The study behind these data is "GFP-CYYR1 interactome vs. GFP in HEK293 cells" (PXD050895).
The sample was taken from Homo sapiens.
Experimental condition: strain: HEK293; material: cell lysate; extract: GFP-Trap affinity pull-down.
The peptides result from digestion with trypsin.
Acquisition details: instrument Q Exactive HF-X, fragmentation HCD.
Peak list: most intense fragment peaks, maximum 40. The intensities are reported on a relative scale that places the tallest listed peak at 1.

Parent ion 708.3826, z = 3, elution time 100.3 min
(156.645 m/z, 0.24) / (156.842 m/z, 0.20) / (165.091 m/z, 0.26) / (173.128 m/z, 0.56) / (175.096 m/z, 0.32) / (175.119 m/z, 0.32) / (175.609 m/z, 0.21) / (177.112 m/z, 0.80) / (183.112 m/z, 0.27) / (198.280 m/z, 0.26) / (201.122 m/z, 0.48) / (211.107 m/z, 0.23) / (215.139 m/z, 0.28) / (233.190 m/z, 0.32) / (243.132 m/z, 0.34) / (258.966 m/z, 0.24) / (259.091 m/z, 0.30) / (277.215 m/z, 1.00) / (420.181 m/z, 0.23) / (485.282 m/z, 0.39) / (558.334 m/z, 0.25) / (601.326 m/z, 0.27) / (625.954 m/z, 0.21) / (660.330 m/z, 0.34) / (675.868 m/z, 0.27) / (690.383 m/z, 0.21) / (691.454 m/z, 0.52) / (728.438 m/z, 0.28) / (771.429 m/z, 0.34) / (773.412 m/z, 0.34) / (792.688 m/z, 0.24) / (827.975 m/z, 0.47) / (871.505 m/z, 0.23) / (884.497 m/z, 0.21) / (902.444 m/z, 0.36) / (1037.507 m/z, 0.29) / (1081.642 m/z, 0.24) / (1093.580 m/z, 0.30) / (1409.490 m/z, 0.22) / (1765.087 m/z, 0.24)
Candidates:
1. (pyro)-QVEEILRLEKEIEDLQR - 0.99
Calculated monoisotopic mass: 2122.1270 Da | Precursor mass error: -0.5 ppm | Matched intensity: 25% | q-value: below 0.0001 | Protein: Unconventional myosin-X (MYO10, Q9HD67) | Observed mass: 2122.126 Da
Peaks accounted for: y1 at 175.119, a2 at 183.112, b2 at 211.107, y5 at 660.330, b11^2 at 675.868, y12^2 at 771.429, y6 at 773.412, y13^2 at 827.975, y7 at 902.444, b9 at 1093.580